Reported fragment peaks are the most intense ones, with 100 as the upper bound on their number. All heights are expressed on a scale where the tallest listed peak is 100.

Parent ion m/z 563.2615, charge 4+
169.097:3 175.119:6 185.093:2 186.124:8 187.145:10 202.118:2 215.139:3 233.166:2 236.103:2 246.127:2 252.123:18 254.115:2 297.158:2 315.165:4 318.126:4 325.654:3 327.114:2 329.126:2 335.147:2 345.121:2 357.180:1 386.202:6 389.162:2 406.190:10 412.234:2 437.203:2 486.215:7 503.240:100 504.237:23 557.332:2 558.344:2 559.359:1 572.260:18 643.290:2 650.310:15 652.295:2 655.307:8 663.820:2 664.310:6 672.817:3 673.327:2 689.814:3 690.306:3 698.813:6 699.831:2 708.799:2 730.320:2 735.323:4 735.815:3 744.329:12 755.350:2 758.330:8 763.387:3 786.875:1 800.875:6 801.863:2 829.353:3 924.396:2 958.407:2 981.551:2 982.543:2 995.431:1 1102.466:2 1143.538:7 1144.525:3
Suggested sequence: GKEAPFNHFDPSC[Carbamidomethyl]LFPAC[Carbamidomethyl]R [99%]
Mods: carbamidomethylation on C13 and carbamidomethylation on C18
Chemical formula: C100H144N28O28S2
Precursor mass error: +1.0 ppm
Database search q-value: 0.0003
Protein match: Carbonic anhydrase 3 (Ca3, P14141)
Position in protein: 170-188
Organism: Rattus norvegicus
Observed mass: 2249.017 Da
Fragment ions: b2-NH3 at 169.097 | y1 at 175.119 | b4-NH3(2+) at 185.093 | b2 at 186.124 | y4(2+) at 252.123 | b3-H2O at 297.158 | b3 at 315.165 | y2-NH3 at 318.126 | y5(2+) at 325.654 | int PSC[Carbamidomethyl]-H2O at 327.114 | int PAC[Carbamidomethyl] at 329.126 | y2 at 335.147 | int PSC[Carbamidomethyl] at 345.121 | b4 at 386.202 | y3-NH3 at 389.162 | y3 at 406.190 | y4-NH3 at 486.215 | y4 at 503.240 | b10(2+) at 572.260 | y5 at 650.310 | b12-H2O(2+) at 655.307 | b12(2+) at 664.310 | b13-H2O(2+) at 735.323 | b13-NH3(2+) at 735.815 | b13(2+) at 744.329 | int PFNHFD at 758.330 | y6 at 763.387 | b14(2+) at 800.875 | y13-H2O(2+) at 801.863 | y15-NH3(2+) at 924.396 | b10 at 1143.538

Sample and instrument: Origin (species): Rattus norvegicus. Digestion protease: trypsin. Analysis was carried out on Q Exactive.